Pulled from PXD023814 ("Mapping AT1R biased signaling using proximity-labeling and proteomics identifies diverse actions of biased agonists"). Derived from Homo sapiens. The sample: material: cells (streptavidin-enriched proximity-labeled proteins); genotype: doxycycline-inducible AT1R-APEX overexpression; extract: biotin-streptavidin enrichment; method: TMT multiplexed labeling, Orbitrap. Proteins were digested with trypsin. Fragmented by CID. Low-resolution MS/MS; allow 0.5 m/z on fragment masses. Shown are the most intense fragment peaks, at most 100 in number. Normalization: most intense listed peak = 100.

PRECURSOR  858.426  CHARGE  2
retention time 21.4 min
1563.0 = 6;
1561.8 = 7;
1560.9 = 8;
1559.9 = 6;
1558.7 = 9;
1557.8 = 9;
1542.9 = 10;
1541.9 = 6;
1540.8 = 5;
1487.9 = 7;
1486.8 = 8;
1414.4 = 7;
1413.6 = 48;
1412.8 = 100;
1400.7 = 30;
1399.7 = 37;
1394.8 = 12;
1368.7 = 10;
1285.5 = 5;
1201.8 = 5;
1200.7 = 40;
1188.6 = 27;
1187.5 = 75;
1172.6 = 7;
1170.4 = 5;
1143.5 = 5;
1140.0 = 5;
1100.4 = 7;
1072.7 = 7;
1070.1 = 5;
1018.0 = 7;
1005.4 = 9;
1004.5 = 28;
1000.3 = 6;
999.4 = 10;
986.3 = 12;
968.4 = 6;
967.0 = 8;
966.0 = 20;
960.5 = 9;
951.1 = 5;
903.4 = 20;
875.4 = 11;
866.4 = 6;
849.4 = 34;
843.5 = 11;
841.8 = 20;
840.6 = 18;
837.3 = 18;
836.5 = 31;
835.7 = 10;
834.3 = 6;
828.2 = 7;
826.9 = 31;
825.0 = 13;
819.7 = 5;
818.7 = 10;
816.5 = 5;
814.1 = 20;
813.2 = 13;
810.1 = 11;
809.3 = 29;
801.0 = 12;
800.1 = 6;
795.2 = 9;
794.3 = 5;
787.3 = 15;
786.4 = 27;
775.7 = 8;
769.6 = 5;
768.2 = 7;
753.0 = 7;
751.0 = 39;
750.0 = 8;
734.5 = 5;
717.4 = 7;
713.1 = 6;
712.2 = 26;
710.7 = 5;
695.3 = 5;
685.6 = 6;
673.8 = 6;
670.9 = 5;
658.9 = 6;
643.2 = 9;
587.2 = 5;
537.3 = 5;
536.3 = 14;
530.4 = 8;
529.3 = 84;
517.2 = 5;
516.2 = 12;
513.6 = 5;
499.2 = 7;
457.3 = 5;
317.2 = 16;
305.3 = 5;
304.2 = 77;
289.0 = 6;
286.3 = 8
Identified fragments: y2 at 304.2, y4 at 516.2, y6 at 712.2, y7 at 813.2, y8 at 999.4, y9 at 1100.4, y10 at 1187.5, y12 at 1399.7, b1 at 317.2, b3 at 529.3, b5 at 717.4, b6 at 903.4, b7 at 1004.5, b9 at 1200.7, b11 at 1412.8, b12 at 1541.9, y4-NH3 at 499.2, y6-NH3 at 695.3, y11-NH3 at 1285.5, b11-H2O at 1394.8, a9 at 1172.6, parent-H2O(2+) at 849.4, y4 13C at 517.2, b3 13C at 530.4, y6 13C at 713.1, y8 13C at 1000.3, b7 13C at 1005.4, y10 13C at 1188.6, b9 13C at 1201.8, y12 13C at 1400.7, b11 13C at 1413.6
Likeliest peptide: (tmt)-SPDSTWTPVPDER
ID confidence: 99%
Calculated mass: 1714.8365 Da
Share of listed intensity explained: 53%
Bond coverage: 9 of 12
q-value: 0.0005
Protein's organism: Homo sapiens
Order not fixed by the main ion series: P2-D3, P8-V9, P10-D11